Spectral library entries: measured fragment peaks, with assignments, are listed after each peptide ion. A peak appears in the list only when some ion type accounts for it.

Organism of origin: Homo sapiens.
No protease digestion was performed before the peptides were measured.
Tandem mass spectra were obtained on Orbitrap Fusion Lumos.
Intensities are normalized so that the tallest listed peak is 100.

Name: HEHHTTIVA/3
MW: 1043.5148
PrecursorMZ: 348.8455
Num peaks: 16
102.055 2 Imm-E
110.072 34 Imm-H
189.124 3 y2
239.114 4 a2
267.109 8 b2
386.158 16 b3-H2O
404.169 12 b3
513.233 9 a4
541.228 24 b4
624.266 34 b5-H2O
642.276 30 b5
725.314 100 b6-H2O
743.325 25 b6
828.413 9 a7
838.396 7 b7-H2O
856.408 5 b7
Probability correct: 0.99

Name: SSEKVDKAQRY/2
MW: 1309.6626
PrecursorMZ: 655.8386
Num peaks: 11
531.279 2 b5
537.279 1 y4
646.307 1 b6
665.375 3 y5
780.403 5 y6
879.471 6 y7
1007.567 5 y8
1129.599 2 b10
1136.612 3 y9
1223.642 1 y10
1310.674 100 precursor
Probability correct: 0.99

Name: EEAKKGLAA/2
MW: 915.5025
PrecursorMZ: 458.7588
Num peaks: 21
102.055 3 a1
161.092 17 y2
231.098 16 a2
241.083 11 b2-H2O
259.093 9 b2
312.120 2 b3-H2O
370.246 4 int. KGLA
427.304 3 int. KKGL
568.310 4 b5-H2O
587.389 10 y6
625.332 4 b6-H2O
658.427 50 y7
728.433 4 a7
738.417 20 b7-H2O
756.428 7 b7
769.460 14 y8-H2O
787.470 11 y8
799.469 7 a8
809.455 17 b8-H2O
827.465 18 b8
916.512 100 precursor
Probability correct: 0.99

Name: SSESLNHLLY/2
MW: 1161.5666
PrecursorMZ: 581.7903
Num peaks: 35
102.055 15 Imm-E
110.072 12 Imm-H
136.076 24 Imm-Y
147.077 30 a2
157.061 13 b2-H2O
175.072 31 b2
182.082 60 y1
199.072 6 int. SE-H2O
217.083 9 int. SE
252.110 6 int. NH
286.105 26 b3-H2O
295.166 16 y2
304.115 5 b3
365.195 15 int. LNH
373.137 8 b4-H2O
391.148 5 b4
452.227 7 int. SLNH
478.279 14 int. LNHL
545.311 11 y4
659.355 15 y5
727.341 8 a7
737.324 13 b7-H2O
755.334 46 b7
772.438 10 y6
840.424 45 a8
850.407 20 b8-H2O
859.470 64 y7
868.419 100 b8
953.507 37 a9
963.492 7 b9-H2O
964.480 5 b9-NH3
970.498 11 y8-H2O
981.503 78 b9
988.512 42 y8
1075.544 6 y9
Probability correct: 0.99

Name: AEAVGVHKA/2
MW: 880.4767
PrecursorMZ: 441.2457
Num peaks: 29
102.055 9 Imm-E
110.072 20 Imm-H
143.118 8 int. AV-CO
171.113 3 int. AV
173.093 56 a2
183.077 2 b2-H2O
200.140 4 y2-H2O
201.088 66 b2
201.124 2 y2-NH3
218.151 13 y2
228.135 3 int. AVG
237.135 3 int. VH
254.114 2 b3-H2O
256.154 3 y5²⁺
266.162 19 int. HK
272.125 36 b3
294.157 11 int. GVH
355.210 29 y3
365.231 3 int. VHK
393.226 7 int. VGVH
422.253 12 int. GVHK
436.268 6 y4-H2O
454.279 4 y4
511.300 55 y5
610.369 44 y6
681.406 100 y7
792.439 31 b8
810.450 18 y8
881.486 21 precursor
Probability correct: 0.99

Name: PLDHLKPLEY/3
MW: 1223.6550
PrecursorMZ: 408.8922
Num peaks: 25
102.055 7 Imm-E
110.072 10 Imm-H
136.076 87 Imm-Y
182.082 100 y1
183.150 68 a2
211.145 21 b2
232.119 8 b4²⁺
293.114 32 y2-H2O
326.172 15 b3
340.187 16 int. PLE
352.710 6 b6²⁺
366.178 26 int. LDH
435.236 40 a4
463.231 46 b4
479.263 9 int. LDHL
548.321 29 a5
576.316 56 b5
649.358 7 y5
676.416 9 a6
704.411 29 b6
801.463 21 b7
886.552 84 a8
914.548 29 b8
1015.595 29 a9
1043.590 7 b9
Probability correct: 0.99